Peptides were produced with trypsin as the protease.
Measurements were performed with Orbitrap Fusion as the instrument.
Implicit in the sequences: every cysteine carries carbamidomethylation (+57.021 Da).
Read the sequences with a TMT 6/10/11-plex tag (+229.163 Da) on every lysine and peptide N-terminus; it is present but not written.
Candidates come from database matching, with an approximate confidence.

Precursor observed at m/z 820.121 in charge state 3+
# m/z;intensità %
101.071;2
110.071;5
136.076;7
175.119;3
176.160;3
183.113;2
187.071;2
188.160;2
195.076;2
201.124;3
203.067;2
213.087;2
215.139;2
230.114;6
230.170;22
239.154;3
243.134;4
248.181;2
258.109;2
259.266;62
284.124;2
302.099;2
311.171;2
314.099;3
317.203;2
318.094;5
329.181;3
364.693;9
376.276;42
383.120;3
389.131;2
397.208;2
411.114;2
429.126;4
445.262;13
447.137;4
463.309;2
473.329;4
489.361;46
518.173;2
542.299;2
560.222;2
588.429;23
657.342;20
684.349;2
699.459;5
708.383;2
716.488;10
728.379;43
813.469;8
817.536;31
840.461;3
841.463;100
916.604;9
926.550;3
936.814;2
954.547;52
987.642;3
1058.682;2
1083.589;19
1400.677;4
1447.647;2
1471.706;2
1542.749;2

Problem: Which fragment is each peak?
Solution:
  376.276 y1 +K
  489.361 y2 +I
  588.429 y3 +V
  716.488 y4 +Q
  817.536 y5 +T
  916.604 y6 +V
  987.642 y7 +A
  1058.682 y8 +A
  317.203 b1 +S
  445.262 b2 +Q
  657.342 b4 +PD
  728.379 b5 +A
  841.463 b6 +L
  954.547 b7 +I
  1083.589 b8 +E
  1400.677 b11 +SDD
  1471.706 b12 +A
  1542.749 b13 +A
  699.459 y4-NH3
  813.469 a6
  926.550 a7
  183.113 int(VT-H2O)
  187.071 int(DA)
  201.124 int(VT)
  203.067 int(SD)
  213.087 int(PD)
  215.139 int(IE-CO)
  230.114 int(TQ)
  243.134 int(IE)
  258.109 int(DAA)
  284.124 int(PDA)
  302.099 int(DDA)
  311.171 int(VTQ-H2O)
  318.094 int(SDD)
  329.181 int(VTQ)
  389.131 int(SDDA)
  397.208 int(PDAL)
  447.137 int(ESDD)
  101.071 imm(Q)
  230.170 tag ion

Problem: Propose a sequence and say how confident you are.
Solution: SQPDALIESDDAAVTQVIK
Certainty: 0.99
Not ruled out: none close

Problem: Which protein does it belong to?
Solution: 5-oxoprolinase subunit A (pxpA, P42963), residues 181 to 199.